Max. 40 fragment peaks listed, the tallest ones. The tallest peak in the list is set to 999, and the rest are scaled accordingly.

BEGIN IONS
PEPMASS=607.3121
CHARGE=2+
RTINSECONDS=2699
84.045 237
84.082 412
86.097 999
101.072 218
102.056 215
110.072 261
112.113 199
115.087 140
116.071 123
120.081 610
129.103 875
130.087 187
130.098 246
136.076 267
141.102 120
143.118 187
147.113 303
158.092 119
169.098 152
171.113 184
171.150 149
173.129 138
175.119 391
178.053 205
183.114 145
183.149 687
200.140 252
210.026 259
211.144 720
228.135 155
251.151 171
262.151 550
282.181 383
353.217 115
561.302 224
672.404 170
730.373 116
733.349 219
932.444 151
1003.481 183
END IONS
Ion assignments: 175.119 is y1, 262.151 is y2, 561.302 is y5, 733.349 is y7, 932.444 is y9, 1003.481 is y10, 211.144 is b2, 282.181 is b3, 353.217 is b4, 158.092 is y1-NH3, 112.113 is a1, 183.149 is a2, 84.045 is Imm-Q-NH3, 86.097 is Imm-L/I, 101.072 is Imm-Q
Best match: (+26.02)-LAAAQGDAIDSR
Estimated confidence: high, 85%
Calculated monoisotopic mass: 1212.6099 Da; Cleavages seen: 7 of 11; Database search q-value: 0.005; Protein match: Cytochrome bc1 complex cytochrome b subunit (MSMEG_4263, A0R052); Residues: 8-19; Protein's organism: Mycolicibacterium smegmatis; Observed mass: 1212.610 Da

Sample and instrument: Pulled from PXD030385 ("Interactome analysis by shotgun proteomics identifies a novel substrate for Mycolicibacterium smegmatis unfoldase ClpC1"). Sample origin: Mycolicibacterium smegmatis MC2 155. Sample conditions: strain: MC2155; treatment: anti-FLAG co-immunoprecipitation. Digestion was done with trypsin. The data come from Q Exactive.